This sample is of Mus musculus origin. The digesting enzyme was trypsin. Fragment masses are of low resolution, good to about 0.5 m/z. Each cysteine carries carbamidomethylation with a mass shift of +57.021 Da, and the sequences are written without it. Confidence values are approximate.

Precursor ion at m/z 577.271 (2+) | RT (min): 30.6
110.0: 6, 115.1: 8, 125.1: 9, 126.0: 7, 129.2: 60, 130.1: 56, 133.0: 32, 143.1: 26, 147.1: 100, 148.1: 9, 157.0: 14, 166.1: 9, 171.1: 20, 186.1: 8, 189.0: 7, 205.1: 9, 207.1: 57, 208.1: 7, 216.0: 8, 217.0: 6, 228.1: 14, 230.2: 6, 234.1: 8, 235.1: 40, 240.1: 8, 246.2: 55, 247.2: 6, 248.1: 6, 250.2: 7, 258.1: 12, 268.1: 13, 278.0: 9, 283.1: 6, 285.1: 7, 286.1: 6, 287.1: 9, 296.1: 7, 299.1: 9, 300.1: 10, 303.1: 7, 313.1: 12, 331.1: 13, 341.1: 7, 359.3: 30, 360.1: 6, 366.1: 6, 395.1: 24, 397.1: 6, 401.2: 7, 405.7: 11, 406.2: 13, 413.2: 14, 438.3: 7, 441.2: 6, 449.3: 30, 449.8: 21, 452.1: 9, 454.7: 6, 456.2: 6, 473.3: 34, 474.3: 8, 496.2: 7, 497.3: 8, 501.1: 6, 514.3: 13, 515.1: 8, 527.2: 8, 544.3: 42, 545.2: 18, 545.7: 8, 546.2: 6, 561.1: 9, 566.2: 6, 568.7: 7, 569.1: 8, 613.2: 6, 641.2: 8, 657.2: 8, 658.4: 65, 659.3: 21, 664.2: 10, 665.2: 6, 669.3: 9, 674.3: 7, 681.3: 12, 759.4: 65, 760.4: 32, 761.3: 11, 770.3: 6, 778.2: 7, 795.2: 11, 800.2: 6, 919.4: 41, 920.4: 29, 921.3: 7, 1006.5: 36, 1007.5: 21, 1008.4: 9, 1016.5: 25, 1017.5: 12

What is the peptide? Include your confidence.
M[Oxidation]SCTNANLVK
Confidence: 99%

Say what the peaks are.
147.1 (y1); 759.4 (y7); 658.4 (y6); 129.2 (y1-H2O); 207.1 (a2); 246.2 (y2); 544.3 (y5); 919.4 (y8); 235.1 (b2); 1006.5 (y9); 473.3 (y4); 760.4 (y7 isotope); 359.3 (y3); 920.4 (y8 isotope); 395.1 (b3); 659.3 (y6 isotope); 545.2 (y5 isotope); 681.3 (b6); 795.2 (b7); 664.2 (b6-NH3); 474.3 (y4 isotope); 778.2 (b7-NH3); 496.2 (b4); 360.1 (y3 isotope); 456.2 (y4-NH3)

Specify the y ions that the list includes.
y1, y2, y3, y4, y5, y6, y7, y8 and y9.

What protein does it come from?
Complement C5 (C5, P06684), residues 1607 to 1616 (shared; other genes: 1).

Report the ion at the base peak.
mz=147.1; ion=y1; description=the last residue (K), charge 1+